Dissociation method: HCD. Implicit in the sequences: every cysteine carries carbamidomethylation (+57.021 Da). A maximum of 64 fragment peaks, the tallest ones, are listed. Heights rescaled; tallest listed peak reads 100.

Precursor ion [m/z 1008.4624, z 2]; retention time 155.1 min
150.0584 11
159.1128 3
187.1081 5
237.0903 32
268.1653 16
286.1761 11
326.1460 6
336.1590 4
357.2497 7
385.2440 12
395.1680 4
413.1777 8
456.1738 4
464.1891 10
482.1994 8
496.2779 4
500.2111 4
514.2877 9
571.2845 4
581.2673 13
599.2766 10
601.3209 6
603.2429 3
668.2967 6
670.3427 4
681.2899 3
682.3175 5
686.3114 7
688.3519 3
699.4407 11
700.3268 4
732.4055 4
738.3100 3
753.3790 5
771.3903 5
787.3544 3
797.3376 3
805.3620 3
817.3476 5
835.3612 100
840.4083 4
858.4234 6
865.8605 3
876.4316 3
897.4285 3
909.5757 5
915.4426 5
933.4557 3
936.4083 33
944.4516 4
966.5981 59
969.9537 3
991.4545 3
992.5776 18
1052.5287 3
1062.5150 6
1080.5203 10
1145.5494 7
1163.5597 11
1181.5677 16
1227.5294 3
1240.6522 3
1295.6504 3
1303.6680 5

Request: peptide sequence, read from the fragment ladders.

Converting the precursor at m/z 1008.4624 (2+) to neutral mass gives 2014.910 Da.

y ions read from the C-terminal end; the starting point is water plus a proton (19.018):
y1 150.0584: +131.0406 = M
y2 237.0903: +87.0319 = S
y3 336.1590: +99.0687 = V
y? 681.2899: +345.1309 = a stretch that the mass alone does not identify
y? 738.3100: +57.0201 = G
y? 835.3612: +97.0512 = P
y? 936.4083: +101.0471 = T
y? 1227.5294: +291.1211 = a gap that may be Q + Y (this step gives no order)
From the end of the y ladder to the whole peptide (MH+): 788.39 = a stretch that the mass alone does not identify

With a proton (1.007) as the starting point, the b ladder from the N-terminus reads:
b? 286.1761: +285.1688 = a stretch that the mass alone does not identify
b? 385.2440: +99.0679 = V
b? 514.2877: +129.0437 = E
b? 601.3209: +87.0332 = S
b? 688.3519: +87.0310 = S
b? 876.4316: +188.0797 = a gap that may be G + M, or S + T (this step gives no order)
b? 933.4557: +57.0241 = G
b? 1080.5203: +147.0646 = F
b? 1181.5677: +101.0474 = T

Joining the ladders at b 688.3519 and y 1227.5294: 101.04 = T
Joining the ladders at b 876.4316 and y 1227.5294: 87.04 = S

Sequence with mass gaps: {285.1688}VESSTSGFTPG{345.1309}VSM.

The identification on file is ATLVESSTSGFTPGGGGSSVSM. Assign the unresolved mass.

285.1688 Da is ATL, whose residues add up to 285.169.
345.1309 Da is GGGSS, whose residues add up to 345.128.
Calculated mass 2014.915 Da; observed 2014.910 Da.

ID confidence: firm, 99%
Interpreted peaks:
m/z 835.3612: y10
m/z 936.4083: y11
m/z 237.0903: y2
m/z 268.1653: b3-H2O
m/z 1181.5677: b12
m/z 385.2440: b4
m/z 150.0584: y1
m/z 286.1761: b3
m/z 1163.5597: b12-H2O
m/z 1080.5203: b11
m/z 514.2877: b5
m/z 413.1777: int(PGGGGS)
m/z 357.2497: a4
m/z 326.1460: int(PGGGG)
m/z 858.4234: b9-H2O
m/z 601.3209: b6
m/z 1062.5150: b11-H2O
m/z 817.3476: y10-H2O
m/z 771.3903: b8-H2O
m/z 915.4426: b10-H2O
m/z 187.1081: int(SV)
m/z 670.3427: b7-H2O
m/z 336.1590: y3
m/z 496.2779: b5-H2O
m/z 688.3519: b7
m/z 1052.5287: a11
m/z 876.4316: b9
m/z 159.1128: int(SV-CO)
m/z 933.4557: b10
m/z 738.3100: y9
m/z 681.2899: y8
m/z 1227.5294: y14